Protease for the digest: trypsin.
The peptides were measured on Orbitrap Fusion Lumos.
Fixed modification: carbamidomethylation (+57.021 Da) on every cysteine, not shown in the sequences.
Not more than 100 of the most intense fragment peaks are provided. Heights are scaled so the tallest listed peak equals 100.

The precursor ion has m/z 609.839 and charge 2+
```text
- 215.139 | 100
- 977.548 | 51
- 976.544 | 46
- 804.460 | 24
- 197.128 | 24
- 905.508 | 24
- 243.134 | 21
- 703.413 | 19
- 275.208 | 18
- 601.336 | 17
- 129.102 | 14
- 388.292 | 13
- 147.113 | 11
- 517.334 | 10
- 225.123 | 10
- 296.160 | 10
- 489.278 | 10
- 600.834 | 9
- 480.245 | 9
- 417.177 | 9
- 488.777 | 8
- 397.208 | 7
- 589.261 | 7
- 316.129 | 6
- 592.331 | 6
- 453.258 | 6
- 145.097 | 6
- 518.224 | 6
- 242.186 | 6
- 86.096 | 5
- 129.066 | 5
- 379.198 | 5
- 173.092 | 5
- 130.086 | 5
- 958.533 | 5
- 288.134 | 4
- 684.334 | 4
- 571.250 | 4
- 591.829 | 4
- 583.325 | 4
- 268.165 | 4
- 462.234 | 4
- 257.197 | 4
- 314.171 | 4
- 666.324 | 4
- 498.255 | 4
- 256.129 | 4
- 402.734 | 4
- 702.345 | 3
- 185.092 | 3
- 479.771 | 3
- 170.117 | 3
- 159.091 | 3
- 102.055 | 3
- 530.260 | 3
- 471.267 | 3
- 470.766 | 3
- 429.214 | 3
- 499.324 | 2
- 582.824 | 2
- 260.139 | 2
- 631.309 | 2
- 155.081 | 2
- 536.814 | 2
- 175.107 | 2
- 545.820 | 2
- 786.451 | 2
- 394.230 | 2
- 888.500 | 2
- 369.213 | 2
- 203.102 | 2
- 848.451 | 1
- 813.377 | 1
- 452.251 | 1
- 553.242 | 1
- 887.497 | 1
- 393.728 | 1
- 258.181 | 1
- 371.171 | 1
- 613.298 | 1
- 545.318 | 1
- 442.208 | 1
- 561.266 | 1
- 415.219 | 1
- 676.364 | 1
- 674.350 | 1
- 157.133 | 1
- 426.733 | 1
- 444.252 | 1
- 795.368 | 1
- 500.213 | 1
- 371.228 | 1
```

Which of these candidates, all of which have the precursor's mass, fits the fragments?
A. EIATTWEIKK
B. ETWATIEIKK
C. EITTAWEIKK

A - EIATTWEIKK.

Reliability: almost certain
Peak identities: imm L/I at 86.096; a1 at 102.055; y1-H2O at 129.102; y1-NH3 at 130.086; internal AT-CO at 145.097; y1 at 147.113; internal AT-H2O at 155.081; imm W at 159.091; internal AT at 173.092; internal TT-CO at 175.107; internal TT-H2O at 185.092; internal TT at 203.102; a2 at 215.139; b2-H2O at 225.123; internal IK at 242.186; b2 at 243.134; y2-H2O at 257.197; y2-NH3 at 258.181; internal TW-CO at 260.139; y2 at 275.208; internal TW at 288.134; b3-H2O at 296.160; b3 at 314.171; internal WE at 316.129; internal EIK at 371.228; y3 at 388.292; y6-H2O 2+ at 393.728; b4-H2O at 397.208; y6 2+ at 402.734; b4 at 415.219; internal TWE at 417.177; internal WEI at 429.214; y7-H2O 2+ at 444.252; y7 2+ at 453.258; y8-H2O 2+ at 479.771; y8 2+ at 488.777; y8 2+ isotope at 489.278; b5-H2O at 498.255; y4-H2O at 499.324; y4 at 517.334; internal TTWE at 518.224; internal TWEI at 530.260; y9 2+ at 545.318; parent-H2O 2+ at 600.834; a6 at 674.350; b6-H2O at 684.334; b6 at 702.345; y5 at 703.413; y6-H2O at 786.451; y6 at 804.460; b7-H2O at 813.377; y7-H2O at 887.497; y7 at 905.508; y8-H2O at 958.533; y8 at 976.544; y8 isotope at 977.548